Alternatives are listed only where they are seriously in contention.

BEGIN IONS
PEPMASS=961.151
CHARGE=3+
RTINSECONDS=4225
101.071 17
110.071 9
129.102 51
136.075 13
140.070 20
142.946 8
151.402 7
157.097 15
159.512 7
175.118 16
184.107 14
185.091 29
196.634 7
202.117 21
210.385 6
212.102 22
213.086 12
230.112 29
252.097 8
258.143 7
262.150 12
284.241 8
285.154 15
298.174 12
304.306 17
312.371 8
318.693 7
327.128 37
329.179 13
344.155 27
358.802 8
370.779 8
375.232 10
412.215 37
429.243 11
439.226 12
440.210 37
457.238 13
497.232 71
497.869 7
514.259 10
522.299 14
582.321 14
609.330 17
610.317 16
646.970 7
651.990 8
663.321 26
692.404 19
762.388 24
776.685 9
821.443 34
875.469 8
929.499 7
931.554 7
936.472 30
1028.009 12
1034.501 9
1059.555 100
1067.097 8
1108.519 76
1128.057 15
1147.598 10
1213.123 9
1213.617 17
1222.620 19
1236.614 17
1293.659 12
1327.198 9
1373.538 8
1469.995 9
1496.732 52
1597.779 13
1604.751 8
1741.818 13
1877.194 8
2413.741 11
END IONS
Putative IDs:
1) QTGGLGISIAGGKGSTPYKGDDEGIFISR	0.90
Modifications: none
Chemical formula: C125H201N35O43
Calculated mass: 2880.4618 Da
Cleavages seen: 18 of 28
Protein: Protein scribble homolog (SCRIB, Q14160)
Species: Homo sapiens
Observed mass: 2880.431 Da
Residues the ladder does not order: Q1-T2, S8-I9, A10-K13, G14-S15, P17-Y18, G20-D21, G24-I25
Explained peaks: 101.071 -> a1; 136.075 -> imm(Y); 175.118 -> y1; 202.117 -> a2; 212.102 -> b2-H2O; 213.086 -> b2-NH3; 230.112 -> b2; 258.143 -> int GIS; 262.150 -> y2; 285.154 -> int GGLG; 327.128 -> b4-NH3; 329.179 -> int TGGL; 344.155 -> b4; 375.232 -> y3; 429.243 -> a5; 439.226 -> b5-H2O; 440.210 -> b5-NH3; 457.238 -> b5; 497.232 -> b6-NH3; 514.259 -> b6; 522.299 -> y4; 609.330 -> b7-H2O; 610.317 -> b7-NH3; 692.404 -> y6; 821.443 -> y7; 936.472 -> y8; 1028.009 -> y20++; 1108.519 -> y10; 1128.057 -> y22++; 1213.123 -> y24++; 1213.617 -> y24++ isotope; 1236.614 -> y11; 1496.732 -> y13; 1597.779 -> y14; 1741.818 -> y16

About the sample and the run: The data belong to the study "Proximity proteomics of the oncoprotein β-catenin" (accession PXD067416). The sample originates from Homo sapiens. Sample details: strain: HEK293T; material: cells, streptavidin pull-down of biotinylated proteins; treatment: biotin; dose: 500 µM biotin; time: 3 h biotin labelling; medium: DMEM with 10% fetal bovine serum. Peptides were produced with trypsin as the protease. Fragmentation by HCD; spectra measured on LTQ Orbitrap Velos.